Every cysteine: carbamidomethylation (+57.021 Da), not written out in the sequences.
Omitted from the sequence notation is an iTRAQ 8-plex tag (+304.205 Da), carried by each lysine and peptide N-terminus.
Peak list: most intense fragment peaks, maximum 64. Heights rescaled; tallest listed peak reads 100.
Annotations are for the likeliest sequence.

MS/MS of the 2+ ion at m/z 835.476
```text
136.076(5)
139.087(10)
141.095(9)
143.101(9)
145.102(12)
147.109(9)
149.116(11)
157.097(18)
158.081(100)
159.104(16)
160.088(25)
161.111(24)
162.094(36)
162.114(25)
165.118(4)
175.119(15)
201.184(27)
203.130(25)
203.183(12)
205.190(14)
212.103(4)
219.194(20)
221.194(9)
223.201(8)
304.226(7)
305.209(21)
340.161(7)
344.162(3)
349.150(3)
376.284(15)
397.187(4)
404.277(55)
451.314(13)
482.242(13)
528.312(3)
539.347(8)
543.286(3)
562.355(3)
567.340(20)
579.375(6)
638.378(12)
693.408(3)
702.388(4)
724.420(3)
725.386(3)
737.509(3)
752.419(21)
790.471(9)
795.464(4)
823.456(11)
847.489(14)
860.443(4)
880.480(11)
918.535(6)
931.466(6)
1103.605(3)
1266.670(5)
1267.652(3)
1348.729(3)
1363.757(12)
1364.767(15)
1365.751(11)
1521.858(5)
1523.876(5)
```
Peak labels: 136.08 = immonium Y, 305.21 = intact tag, 340.16 = int PNQ, 349.15 = int YAN, 376.28 = a1, 404.28 = b1, 451.31 = y1, 539.35 = a2, 562.36 = y2-17, 567.34 = b2, 579.38 = y2, 638.38 = b3, 693.41 = y3, 752.42 = b4, 790.47 = y4, 795.46 = a5, 823.46 = b5, 847.49 = y5, 880.48 = b6, 918.54 = y6, 1103.61 = y8, 1266.67 = y9
Candidates:
1) VYANAGPNQK [firm]
PTMs: only the fixed ones | Bond coverage: 9 of 9 | Species: Phaeodactylum tricornutum | Measured neutral mass: 1668.937 Da | Stretches of unproven order: none

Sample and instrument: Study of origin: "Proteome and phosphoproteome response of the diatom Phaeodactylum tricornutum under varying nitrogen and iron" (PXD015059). Derived from Phaeodactylum tricornutum. Digestion of the proteins employed trypsin. The peptides were measured on LTQ Orbitrap Velos.